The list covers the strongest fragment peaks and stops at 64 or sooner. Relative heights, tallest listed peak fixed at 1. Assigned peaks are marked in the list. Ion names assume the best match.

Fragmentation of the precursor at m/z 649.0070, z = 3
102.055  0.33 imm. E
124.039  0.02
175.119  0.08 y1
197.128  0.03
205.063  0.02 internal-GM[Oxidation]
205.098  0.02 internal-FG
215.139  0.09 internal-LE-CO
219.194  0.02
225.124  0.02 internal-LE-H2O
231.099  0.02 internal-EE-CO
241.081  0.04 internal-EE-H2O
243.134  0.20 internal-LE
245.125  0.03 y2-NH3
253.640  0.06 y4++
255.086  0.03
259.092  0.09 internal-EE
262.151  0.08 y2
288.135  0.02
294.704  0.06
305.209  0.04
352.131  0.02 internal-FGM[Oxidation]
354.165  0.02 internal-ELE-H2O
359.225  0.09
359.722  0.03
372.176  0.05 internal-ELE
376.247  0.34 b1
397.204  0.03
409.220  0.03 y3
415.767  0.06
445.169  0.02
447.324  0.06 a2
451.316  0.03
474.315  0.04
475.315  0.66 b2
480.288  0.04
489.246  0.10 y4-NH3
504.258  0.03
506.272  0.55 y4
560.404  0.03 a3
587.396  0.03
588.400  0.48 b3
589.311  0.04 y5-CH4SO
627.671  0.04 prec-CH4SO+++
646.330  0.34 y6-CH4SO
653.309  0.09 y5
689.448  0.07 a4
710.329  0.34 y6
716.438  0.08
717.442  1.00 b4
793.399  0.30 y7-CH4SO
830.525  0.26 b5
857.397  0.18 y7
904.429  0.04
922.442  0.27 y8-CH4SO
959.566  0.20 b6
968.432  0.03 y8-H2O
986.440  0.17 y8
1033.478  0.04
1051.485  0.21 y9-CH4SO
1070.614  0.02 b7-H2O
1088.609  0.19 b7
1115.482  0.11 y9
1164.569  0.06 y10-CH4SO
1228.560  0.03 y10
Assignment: [iTRAQ8plex]-AVLELEEFGM[Oxidation]PFSR, confident, 99%
Molecular formula: C81[13C]7H137N20[15N]O26S | Calculated mass: 1943.9970 Da | Intensity explained: 90% | Backbone bonds with an ion: 13 of 13 | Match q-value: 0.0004 | Taxon: Phaeodactylum tricornutum | Measured neutral mass: 1943.999 Da | Order not shown by the fragments: none

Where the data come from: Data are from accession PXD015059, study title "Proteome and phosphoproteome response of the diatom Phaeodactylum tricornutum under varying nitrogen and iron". Source species: Phaeodactylum tricornutum. Recorded for this sample: material: cells. Enzyme used for proteolysis: trypsin. Data were collected on LTQ Orbitrap Velos.